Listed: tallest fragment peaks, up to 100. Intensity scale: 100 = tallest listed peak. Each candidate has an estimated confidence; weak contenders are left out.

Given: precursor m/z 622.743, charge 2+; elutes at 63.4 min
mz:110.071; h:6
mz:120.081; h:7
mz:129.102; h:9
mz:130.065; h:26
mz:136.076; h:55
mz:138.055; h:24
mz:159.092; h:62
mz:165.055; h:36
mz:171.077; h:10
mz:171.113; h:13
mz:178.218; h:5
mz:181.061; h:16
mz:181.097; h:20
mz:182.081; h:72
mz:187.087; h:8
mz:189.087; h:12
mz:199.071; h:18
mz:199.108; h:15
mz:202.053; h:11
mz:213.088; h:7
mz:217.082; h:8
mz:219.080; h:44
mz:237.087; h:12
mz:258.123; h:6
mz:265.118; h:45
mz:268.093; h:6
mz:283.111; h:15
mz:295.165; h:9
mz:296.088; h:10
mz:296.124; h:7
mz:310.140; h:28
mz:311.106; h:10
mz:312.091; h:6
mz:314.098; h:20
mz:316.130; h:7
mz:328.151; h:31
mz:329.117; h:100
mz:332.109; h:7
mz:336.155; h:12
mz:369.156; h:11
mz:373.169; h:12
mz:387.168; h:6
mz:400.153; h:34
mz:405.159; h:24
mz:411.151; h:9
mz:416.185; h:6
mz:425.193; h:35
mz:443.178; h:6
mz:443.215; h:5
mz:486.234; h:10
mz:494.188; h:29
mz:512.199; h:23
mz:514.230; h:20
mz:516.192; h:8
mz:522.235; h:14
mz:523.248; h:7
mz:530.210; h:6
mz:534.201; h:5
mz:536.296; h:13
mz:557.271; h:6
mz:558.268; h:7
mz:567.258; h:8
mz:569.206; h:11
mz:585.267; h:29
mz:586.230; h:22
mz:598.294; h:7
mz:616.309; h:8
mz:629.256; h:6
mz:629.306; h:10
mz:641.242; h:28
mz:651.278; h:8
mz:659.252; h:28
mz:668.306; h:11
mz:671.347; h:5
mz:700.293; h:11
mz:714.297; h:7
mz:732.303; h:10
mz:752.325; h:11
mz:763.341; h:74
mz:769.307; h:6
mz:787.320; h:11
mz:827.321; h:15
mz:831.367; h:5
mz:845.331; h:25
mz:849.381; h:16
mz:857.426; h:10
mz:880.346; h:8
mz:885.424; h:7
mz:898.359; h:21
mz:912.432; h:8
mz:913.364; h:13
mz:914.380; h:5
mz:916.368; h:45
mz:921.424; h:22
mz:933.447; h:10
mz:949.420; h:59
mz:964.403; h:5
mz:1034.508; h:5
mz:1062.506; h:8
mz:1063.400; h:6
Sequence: ESDPTEWAM(+15.99)Y
Confidence: confident, 99%
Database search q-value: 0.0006
Protein: Cysteine dioxygenase type 1 (CDO1, Q16878)
Location: 41-50
Taxon: Homo sapiens
Residues the ladder does not order: E1-S2, P4-T5
Marked peaks: 182.081: y1+, 329.117: y2+, 400.153: y3+, 586.230: y4+, 217.082: b2+, 332.109: b3+, 530.210: b5+, 659.252: b6+, 845.331: b7+, 916.368: b8+, 1063.400: b9+, 265.118: y2-CH4SO+, 311.106: y2-H2O+, 336.155: y3-CH4SO+, 522.235: y4-CH4SO+, 651.278: y5-CH4SO+, 752.325: y6-CH4SO+, 849.381: y7-CH4SO+, 964.403: y8-CH4SO+, 199.071: b2-H2O+, 314.098: b3-H2O+, 411.151: b4-H2O+, 512.199: b5-H2O+, 641.242: b6-H2O+, 827.321: b7-H2O+, 898.359: b8-H2O+, 189.087: a2+, 310.140: internal PTE-H2O, 328.151: internal PTE, 369.156: internal EWA-H2O, 387.168: internal EWA, 405.159: internal WAM(+15.99), 443.178: internal DPTE, 514.230: internal PTEW, 534.201: internal EWAM(+15.99), 585.267: internal PTEWA, 732.303: internal PTEWAM(+15.99), 136.076: imm Y, 159.092: imm W

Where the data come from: The origin of the sample is Homo sapiens. HLA-I immunoprecipitation from isolated hepatocytes; peptides eluted with 0.15% TFA, 10 kDa filtered, C18/HLB desalted; nanoLC (50 cm C18, 2 h gradient) on Orbitrap Fusion Lumos, positive mode, DDA with HCD fragmentation. No enzymatic digestion preceded the measurement of these peptides. MS2 spectra: HCD, acquired on Orbitrap Fusion Lumos.